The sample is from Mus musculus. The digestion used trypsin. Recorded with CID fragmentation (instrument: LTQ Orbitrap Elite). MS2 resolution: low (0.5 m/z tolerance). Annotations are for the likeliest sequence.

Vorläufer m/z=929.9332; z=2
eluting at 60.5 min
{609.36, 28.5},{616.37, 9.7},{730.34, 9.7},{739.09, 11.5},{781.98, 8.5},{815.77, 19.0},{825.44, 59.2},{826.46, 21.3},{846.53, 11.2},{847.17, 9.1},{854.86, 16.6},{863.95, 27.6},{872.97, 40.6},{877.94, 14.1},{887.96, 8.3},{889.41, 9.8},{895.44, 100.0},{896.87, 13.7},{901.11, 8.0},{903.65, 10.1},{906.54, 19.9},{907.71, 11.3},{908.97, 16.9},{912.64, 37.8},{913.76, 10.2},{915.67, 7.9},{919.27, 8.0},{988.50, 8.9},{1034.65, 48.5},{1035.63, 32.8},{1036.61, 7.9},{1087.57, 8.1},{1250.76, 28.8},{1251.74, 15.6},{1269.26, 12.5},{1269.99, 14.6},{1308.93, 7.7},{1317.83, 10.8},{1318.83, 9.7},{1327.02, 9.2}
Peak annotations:
825.44	y7
1250.76	y11
609.36	b5
906.54	b8 +PSL
1034.65	b9 +Q
1317.83	b11 +PW
781.98	b14^2 +SAS
826.46	y7 isotope
907.71	b8 isotope
1035.63	b9 isotope
1251.74	y11 isotope
1318.83	b11 isotope
First choice: DIKHDPSLQPWSASYD - probable
PTMs: none | Theoretical neutral mass: 1857.8533 Da | Explained intensity: 39% | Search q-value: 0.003 | Protein: Carbonic anhydrase 3 (Ca3, P16015) | Termini: one end was not made by the enzyme